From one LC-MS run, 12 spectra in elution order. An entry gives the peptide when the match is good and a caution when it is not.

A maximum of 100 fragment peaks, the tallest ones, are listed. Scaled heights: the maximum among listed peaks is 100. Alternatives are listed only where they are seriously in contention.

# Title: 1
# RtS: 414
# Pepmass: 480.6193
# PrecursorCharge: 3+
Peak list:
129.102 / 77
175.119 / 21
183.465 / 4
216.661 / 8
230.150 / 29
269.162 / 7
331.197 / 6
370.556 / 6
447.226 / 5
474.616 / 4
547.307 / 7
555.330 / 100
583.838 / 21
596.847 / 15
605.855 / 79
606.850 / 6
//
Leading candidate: none found

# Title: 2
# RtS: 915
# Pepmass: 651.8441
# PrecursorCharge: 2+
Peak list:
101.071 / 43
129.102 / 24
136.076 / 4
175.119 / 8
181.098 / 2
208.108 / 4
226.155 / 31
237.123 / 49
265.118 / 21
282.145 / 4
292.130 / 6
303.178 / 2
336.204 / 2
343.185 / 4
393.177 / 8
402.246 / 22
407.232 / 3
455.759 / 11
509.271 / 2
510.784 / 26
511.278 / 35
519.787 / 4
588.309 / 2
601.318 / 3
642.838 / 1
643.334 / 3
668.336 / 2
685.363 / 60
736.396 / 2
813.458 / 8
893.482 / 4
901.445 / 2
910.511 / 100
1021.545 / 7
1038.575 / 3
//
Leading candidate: TYQHRGGRTAR
Confidence: 70%
Other contenders: none of these - 30%
Matched peaks: {"immonium Q": 101.071, "immonium Y": 136.076, "y1": 175.119, "a2": 237.123, "b2": 265.118, "int. YQ": 292.130, "b3": 393.177, "y8++": 455.759, "y9-H2O++": 510.784, "y9-NH3++": 511.278, "y9++": 519.787, "y10++": 601.318, "precursor-H2O++": 642.838, "precursor-NH3++": 643.334, "y8-NH3": 893.482, "y8": 910.511, "y9-NH3": 1021.545, "y9": 1038.575}

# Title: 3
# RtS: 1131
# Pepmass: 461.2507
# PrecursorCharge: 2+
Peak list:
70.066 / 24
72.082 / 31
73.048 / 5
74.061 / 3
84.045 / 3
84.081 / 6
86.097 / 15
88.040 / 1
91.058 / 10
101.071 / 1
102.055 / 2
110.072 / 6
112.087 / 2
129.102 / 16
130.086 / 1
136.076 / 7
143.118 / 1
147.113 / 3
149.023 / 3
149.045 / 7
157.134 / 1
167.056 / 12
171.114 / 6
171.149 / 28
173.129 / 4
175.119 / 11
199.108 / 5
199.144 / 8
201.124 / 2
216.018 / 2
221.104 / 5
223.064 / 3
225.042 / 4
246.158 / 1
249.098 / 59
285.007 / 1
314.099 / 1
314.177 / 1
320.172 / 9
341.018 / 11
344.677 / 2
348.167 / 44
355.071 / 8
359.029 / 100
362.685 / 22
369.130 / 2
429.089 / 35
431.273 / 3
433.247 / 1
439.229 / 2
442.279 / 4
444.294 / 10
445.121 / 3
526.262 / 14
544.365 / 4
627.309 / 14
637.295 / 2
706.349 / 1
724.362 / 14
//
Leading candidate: unidentified

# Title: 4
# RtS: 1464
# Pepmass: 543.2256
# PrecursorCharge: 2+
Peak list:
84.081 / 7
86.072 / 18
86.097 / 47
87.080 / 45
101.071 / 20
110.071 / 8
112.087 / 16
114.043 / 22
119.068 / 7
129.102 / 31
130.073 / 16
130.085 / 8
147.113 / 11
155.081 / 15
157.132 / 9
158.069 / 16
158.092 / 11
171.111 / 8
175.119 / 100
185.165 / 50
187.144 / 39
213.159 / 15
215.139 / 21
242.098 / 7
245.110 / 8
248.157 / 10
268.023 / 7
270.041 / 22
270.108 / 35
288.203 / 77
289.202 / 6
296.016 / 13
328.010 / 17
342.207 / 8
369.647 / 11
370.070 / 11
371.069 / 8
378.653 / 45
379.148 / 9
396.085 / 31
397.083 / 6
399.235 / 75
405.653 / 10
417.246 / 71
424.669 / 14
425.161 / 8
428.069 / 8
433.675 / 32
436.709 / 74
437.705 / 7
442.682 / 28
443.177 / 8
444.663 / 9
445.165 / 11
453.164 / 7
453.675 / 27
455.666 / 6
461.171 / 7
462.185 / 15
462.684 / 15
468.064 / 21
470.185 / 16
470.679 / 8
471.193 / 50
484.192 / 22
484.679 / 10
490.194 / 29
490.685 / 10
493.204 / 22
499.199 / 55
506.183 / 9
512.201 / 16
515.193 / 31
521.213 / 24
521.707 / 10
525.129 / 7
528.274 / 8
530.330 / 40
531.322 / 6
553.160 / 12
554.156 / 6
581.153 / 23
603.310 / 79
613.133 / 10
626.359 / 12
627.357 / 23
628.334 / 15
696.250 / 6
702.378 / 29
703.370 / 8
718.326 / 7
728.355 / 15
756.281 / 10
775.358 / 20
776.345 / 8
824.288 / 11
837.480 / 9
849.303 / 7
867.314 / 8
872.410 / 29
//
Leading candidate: unknown

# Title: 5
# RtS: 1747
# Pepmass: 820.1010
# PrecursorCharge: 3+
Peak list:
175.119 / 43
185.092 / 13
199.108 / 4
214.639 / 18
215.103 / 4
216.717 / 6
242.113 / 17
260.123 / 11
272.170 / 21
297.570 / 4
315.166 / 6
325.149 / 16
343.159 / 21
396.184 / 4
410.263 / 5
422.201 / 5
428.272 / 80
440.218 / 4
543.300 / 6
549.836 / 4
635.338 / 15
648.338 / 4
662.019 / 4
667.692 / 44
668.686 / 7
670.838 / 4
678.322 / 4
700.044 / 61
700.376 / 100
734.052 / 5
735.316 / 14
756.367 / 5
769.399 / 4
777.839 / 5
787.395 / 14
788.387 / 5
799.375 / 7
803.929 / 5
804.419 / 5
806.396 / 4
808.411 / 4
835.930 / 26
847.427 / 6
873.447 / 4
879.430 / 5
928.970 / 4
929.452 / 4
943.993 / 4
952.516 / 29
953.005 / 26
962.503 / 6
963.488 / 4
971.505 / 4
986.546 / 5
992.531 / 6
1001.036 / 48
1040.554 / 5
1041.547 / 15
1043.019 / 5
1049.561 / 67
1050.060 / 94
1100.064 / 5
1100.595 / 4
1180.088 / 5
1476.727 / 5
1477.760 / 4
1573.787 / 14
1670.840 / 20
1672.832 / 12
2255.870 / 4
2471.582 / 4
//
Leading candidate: no reliable match

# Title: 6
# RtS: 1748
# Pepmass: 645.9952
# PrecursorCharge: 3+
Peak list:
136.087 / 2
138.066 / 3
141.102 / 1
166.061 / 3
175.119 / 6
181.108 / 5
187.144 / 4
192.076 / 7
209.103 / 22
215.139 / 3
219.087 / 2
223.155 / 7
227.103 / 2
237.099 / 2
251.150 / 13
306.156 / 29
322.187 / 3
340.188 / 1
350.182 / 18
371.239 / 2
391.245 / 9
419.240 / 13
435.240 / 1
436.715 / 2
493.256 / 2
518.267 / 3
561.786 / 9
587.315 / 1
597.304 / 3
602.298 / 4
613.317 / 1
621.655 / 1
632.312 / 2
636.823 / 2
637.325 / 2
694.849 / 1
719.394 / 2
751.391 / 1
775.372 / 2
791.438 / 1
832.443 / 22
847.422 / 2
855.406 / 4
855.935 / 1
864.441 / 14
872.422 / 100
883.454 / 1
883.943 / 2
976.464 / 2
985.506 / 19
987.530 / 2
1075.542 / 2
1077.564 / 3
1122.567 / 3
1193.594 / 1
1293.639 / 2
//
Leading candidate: AHPELVGGVGRPDTDLM(ox)R
Confidence: 85%
Other contenders: none of these - 15%
Matched peaks: {"y1": 175.119, "a2": 181.108, "b2": 209.103, "int. PE": 227.103, "b3": 306.156, "int. PEL": 340.188, "y3-CH4SO": 371.239, "y3": 435.240, "y5-CH4SO": 587.315, "y13++": 694.849, "y14-CH4SO++": 719.394, "y14++": 751.391, "y16-CH4SO++": 832.443, "y16-NH3++": 855.935, "y16++": 864.441, "b17-H2O++": 872.422}

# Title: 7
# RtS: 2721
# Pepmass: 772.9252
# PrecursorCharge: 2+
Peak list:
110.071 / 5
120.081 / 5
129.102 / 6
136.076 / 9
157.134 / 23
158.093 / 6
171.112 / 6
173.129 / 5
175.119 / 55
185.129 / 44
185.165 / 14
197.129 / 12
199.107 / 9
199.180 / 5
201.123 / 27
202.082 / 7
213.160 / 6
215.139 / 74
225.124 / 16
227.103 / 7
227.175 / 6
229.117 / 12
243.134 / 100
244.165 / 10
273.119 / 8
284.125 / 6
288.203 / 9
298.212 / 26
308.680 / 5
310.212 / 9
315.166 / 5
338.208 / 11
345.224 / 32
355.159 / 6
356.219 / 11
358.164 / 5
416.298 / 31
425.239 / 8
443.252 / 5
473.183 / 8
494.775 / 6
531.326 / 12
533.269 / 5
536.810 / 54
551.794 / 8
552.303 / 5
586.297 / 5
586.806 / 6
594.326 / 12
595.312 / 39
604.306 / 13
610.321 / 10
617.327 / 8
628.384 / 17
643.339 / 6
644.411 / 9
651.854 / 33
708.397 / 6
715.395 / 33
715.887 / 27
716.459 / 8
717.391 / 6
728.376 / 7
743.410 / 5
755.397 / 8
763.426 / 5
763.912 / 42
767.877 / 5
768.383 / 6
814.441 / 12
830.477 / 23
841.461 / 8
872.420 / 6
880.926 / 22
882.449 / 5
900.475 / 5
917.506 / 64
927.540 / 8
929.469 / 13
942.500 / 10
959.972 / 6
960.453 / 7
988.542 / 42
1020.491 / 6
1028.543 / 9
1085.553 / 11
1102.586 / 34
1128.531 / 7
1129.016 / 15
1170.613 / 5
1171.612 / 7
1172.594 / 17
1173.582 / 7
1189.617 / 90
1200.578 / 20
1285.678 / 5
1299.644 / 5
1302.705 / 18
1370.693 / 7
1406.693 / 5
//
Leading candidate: EIEAKVSAGERLSR
Confidence: 40%
Other contenders: none of these - 60%
Matched peaks: {"y1-NH3": 158.093, "y1": 175.119, "a2": 215.139, "b2-H2O": 225.124, "b2": 243.134, "int. VSAG": 315.166, "y4": 531.326, "y5-NH3": 643.339, "y12++": 651.854, "y13++": 708.397, "y6": 717.391, "precursor-H2O++": 763.912, "b11": 1170.613, "y12-NH3": 1285.678, "y12": 1302.705, "b13": 1370.693}

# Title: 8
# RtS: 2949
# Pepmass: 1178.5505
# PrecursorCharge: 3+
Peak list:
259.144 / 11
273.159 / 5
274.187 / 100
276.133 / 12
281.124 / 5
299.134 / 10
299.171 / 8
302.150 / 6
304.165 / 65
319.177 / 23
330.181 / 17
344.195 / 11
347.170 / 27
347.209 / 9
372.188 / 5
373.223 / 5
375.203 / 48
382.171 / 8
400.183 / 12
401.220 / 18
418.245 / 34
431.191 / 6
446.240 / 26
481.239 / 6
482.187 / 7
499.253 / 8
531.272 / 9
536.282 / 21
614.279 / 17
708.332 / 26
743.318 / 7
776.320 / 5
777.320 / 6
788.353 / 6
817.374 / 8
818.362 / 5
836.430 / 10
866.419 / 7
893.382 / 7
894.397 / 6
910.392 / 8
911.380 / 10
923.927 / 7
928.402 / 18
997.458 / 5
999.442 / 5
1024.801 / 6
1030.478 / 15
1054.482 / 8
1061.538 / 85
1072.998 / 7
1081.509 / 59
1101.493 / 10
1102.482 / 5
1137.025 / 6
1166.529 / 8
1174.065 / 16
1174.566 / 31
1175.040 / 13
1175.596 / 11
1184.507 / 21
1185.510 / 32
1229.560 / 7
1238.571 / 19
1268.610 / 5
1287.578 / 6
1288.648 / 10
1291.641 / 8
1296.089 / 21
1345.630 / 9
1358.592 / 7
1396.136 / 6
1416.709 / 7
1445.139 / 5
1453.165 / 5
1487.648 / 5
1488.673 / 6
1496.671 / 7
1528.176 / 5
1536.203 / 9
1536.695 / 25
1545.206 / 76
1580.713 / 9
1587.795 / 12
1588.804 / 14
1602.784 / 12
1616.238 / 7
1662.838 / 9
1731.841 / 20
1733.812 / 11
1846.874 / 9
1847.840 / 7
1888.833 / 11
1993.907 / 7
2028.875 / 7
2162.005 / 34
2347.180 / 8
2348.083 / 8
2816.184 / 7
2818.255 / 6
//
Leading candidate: no peptide assigned

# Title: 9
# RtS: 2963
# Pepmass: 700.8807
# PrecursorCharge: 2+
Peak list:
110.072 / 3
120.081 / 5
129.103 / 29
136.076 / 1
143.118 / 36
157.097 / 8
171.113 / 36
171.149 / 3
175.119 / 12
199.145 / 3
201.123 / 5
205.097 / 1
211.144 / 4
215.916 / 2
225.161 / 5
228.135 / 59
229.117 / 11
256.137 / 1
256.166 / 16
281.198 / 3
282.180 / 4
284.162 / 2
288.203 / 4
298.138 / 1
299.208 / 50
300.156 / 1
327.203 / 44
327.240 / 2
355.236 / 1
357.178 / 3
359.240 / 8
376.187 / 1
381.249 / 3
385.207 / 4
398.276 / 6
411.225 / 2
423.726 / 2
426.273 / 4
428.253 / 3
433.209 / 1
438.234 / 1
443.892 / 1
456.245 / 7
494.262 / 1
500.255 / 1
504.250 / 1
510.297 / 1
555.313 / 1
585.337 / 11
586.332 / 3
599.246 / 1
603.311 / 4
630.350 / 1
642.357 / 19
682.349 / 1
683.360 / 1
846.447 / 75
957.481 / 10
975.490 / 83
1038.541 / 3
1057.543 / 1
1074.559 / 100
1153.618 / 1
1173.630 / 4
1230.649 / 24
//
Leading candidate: no confident match

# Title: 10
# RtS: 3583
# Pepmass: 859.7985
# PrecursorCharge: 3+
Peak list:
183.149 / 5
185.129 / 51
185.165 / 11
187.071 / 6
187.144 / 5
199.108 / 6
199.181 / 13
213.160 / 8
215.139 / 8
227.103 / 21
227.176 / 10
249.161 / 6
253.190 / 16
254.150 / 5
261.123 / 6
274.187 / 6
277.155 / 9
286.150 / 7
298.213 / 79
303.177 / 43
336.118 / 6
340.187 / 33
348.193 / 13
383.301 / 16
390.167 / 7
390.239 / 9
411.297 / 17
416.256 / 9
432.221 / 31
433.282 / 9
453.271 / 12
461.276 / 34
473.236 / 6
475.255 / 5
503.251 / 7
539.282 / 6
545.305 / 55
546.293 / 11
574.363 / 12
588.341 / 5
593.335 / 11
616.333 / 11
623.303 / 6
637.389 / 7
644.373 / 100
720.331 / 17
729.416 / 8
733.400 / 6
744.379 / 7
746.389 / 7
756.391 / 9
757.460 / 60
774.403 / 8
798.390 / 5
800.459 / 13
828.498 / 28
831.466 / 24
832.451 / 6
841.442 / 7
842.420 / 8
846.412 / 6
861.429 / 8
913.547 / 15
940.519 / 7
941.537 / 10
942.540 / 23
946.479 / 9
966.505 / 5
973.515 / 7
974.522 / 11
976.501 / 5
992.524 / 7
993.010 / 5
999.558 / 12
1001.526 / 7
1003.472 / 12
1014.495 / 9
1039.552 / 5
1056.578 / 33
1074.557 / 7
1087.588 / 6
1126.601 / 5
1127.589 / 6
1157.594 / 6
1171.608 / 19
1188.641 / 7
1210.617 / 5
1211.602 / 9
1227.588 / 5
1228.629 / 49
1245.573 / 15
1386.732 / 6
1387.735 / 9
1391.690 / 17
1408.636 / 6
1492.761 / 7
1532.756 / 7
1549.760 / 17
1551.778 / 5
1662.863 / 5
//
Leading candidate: unassigned

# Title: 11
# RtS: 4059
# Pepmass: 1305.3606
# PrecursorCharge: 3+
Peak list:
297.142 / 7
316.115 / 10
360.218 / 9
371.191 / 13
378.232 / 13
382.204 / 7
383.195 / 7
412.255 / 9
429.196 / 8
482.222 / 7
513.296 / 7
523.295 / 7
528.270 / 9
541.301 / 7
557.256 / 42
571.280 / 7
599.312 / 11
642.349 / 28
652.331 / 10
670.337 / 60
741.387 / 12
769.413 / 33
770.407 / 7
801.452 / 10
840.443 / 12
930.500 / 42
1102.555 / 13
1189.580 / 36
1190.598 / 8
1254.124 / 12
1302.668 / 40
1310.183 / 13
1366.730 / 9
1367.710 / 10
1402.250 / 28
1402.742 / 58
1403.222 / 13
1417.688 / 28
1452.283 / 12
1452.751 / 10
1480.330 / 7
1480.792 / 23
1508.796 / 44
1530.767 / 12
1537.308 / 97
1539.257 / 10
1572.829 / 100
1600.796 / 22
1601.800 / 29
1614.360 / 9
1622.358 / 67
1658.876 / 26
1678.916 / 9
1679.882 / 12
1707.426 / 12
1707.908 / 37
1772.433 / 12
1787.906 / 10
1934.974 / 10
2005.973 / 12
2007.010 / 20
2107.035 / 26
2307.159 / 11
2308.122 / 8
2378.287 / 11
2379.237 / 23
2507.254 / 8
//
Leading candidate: unassigned

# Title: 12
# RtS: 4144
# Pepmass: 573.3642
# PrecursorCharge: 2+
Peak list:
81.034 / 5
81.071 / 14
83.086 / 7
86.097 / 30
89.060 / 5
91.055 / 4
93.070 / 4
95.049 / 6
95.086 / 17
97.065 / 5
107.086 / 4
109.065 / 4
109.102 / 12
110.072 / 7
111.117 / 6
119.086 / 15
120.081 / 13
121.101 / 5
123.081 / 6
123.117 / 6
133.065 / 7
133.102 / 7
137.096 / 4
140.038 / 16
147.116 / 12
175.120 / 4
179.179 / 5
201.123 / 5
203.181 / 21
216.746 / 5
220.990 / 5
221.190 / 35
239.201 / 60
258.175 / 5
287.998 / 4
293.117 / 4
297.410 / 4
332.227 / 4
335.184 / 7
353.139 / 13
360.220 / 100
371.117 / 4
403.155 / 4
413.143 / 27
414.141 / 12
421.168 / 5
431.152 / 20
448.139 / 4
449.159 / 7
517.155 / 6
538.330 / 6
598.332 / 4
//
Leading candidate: unknown

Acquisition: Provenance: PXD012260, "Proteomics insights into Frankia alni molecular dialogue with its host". Taxon: Frankia alni ACN14a. The sample: strain: ACN14a. Protease: trypsin. Instrument used: Q Exactive.